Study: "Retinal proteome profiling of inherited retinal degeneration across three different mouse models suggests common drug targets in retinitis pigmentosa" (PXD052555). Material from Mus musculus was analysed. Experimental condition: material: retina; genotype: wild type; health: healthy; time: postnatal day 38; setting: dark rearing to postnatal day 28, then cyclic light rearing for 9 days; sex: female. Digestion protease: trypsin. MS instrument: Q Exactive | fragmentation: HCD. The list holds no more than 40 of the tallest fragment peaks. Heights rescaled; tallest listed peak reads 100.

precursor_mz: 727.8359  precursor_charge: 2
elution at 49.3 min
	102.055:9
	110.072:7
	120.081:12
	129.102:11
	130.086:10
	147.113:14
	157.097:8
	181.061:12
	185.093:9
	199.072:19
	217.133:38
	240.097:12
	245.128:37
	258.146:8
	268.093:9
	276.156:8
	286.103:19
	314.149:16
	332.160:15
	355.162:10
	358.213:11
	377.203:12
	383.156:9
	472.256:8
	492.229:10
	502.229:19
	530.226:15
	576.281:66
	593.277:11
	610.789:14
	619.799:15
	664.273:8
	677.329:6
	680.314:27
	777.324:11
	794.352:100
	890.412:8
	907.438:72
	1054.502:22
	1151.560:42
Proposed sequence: ESSPFINSTDTEK [99%]
Modified residues: none; Monoisotopic mass: 1453.6573 Da; Precursor mass error: -0.0 ppm; Matched intensity: 89%; Cleavages seen: 11 of 12; Protein match: Solute carrier family 12 member 5 (Slc12a5, Q91V14); Location: 47-59; Neutral mass: 1453.657 Da
Labelled peaks:
102.055  a1
120.081  imm. F
129.102  y1-H2O
130.086  y1-NH3
147.113  y1
157.097  int. SP-CO
185.093  int. SP
199.072  b2-H2O
217.133  int. PF-CO
245.128  int. PF
258.146  y2-H2O
276.156  y2
286.103  b3-H2O
314.149  int. SPF-H2O
332.160  int. SPF
358.213  int. PFI
377.203  y3
383.156  b4-H2O
472.256  int. PFIN
492.229  y4
530.226  b5-H2O
576.281  y10²⁺
593.277  y5
610.789  y11-H2O²⁺
619.799  y11²⁺
680.314  y6
777.324  y7-NH3
794.352  y7
890.412  y8-NH3
907.438  y8
1054.502  y9
1151.560  y10